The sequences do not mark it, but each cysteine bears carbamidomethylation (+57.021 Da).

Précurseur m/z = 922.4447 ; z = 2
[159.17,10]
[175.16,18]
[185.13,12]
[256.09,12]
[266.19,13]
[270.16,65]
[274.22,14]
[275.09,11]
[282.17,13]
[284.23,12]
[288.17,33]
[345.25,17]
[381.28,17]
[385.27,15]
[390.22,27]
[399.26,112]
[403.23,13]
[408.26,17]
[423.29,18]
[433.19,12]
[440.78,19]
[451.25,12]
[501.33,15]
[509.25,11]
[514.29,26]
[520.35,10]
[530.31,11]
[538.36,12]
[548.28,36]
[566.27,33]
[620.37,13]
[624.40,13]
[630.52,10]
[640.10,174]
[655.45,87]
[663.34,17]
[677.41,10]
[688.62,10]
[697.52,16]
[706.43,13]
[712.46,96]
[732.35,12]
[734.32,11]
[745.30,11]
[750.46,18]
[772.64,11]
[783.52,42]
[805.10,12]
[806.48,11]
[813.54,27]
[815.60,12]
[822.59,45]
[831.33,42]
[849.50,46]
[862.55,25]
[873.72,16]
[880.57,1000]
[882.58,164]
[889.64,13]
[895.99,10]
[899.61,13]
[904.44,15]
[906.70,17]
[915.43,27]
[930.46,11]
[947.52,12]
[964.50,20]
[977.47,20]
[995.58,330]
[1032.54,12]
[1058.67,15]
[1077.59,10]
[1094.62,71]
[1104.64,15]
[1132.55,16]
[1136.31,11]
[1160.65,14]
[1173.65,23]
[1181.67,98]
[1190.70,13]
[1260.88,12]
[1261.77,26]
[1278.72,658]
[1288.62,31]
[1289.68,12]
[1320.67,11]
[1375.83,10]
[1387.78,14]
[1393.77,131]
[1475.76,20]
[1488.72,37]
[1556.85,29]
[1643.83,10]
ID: GTEYDPSVDPAGPGGVAVR
Match confidence: firm
Could also be: -
Calculated mass: 1842.8748 Da
Precursor mass error: +0.0 ppm
Bonds covered: 10 of 18
Fragment assignments: 655.45 y7, 712.46 y8, 783.52 y9, 880.57 y10, 995.58 y11, 1094.62 y12, 1181.67 y13, 1278.72 y14, 640.10 y14(2+), 1393.77 y15, 1556.85 y16, 288.17 b3, 566.27 b5, 849.50 b8, 964.50 b9, 862.55 y10-H2O, 1261.77 y14-NH3, 270.16 b3-H2O, 548.28 b5-H2O, 831.33 b8-H2O

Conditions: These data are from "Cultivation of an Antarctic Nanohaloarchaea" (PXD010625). Sample conditions: run type: fraction series; organism: Candidatus Nanohaloarchaeum antarcticus with Halorubrum lacusprofundi (enrichment co-culture); material: cells (whole cell protein extract); extract: SDS-PAGE gel slice, in-gel trypsin digest; fraction: gel slice 52-95 kDa. Proteins were subjected to digestion with trypsin. Spectra were acquired on Orbitrap Fusion Lumos. Fragment m/z values are accurate only to about 0.5.